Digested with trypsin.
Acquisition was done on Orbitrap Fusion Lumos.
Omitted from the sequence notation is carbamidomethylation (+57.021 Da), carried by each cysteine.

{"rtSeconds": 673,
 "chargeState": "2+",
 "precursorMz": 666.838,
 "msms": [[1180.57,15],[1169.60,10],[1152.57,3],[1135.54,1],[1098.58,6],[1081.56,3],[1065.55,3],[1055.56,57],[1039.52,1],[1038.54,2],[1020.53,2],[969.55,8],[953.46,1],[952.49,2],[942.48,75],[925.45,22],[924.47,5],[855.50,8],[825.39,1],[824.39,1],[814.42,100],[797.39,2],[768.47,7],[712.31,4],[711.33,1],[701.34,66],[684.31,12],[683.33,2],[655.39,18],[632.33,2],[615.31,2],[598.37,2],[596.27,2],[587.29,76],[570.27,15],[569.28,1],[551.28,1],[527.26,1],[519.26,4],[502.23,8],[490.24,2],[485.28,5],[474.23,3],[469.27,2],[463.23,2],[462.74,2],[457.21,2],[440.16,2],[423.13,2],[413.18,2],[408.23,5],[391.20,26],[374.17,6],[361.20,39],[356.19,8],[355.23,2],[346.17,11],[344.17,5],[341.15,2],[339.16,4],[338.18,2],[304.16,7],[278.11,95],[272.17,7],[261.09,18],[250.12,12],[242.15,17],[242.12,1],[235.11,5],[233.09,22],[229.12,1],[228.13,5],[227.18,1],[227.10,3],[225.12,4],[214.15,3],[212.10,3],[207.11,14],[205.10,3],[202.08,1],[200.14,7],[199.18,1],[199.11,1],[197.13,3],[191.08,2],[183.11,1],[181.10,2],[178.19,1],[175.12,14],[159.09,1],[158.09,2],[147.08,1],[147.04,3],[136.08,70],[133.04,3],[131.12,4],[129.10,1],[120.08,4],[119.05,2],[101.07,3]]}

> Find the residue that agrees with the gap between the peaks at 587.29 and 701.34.
The observed gap, 114.05, agrees with the residue mass of asparagine (N), 114.04.

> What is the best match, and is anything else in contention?
  YNLQLNPEWR (0.99)

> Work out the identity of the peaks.
101.07 is immonium Q, 136.08 is immonium Y, 158.09 is y1-NH3, 159.09 is immonium W, 175.12 is y1, 199.11 is internal PE-CO, 200.14 is internal NL-CO, 212.10 is internal NP, 214.15 is internal LQ-CO, 227.10 is internal PE, 228.13 is internal NL, 242.15 is internal LQ, 250.12 is a2, 261.09 is b2-NH3, 278.11 is b2, 341.15 is internal NPE, 344.17 is y2-NH3, 355.23 is internal LQL, 356.19 is internal NLQ, 361.20 is y2, 374.17 is b3-NH3, 391.20 is b3, 413.18 is internal PEW, 462.74 is y7-H2O²⁺, 463.23 is y7-NH3²⁺, 469.27 is internal NLQL, 490.24 is y3, 502.23 is b4-NH3, 519.26 is b4, 569.28 is y4-H2O, 570.27 is y4-NH3, 587.29 is y4, 615.31 is b5-NH3, 632.33 is b5, 683.33 is y5-H2O, 684.31 is y5-NH3, 701.34 is y5, 797.39 is y6-NH3, 814.42 is y6, 924.47 is y7-H2O, 925.45 is y7-NH3, 942.48 is y7, 1038.54 is y8-NH3, 1055.56 is y8, 1152.57 is y9-NH3, 1169.60 is y9

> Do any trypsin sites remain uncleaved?
None were missed.

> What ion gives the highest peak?
The ion y6 accounts for m/z 814.42: the last 6 residues (LNPEWR), charge 1+.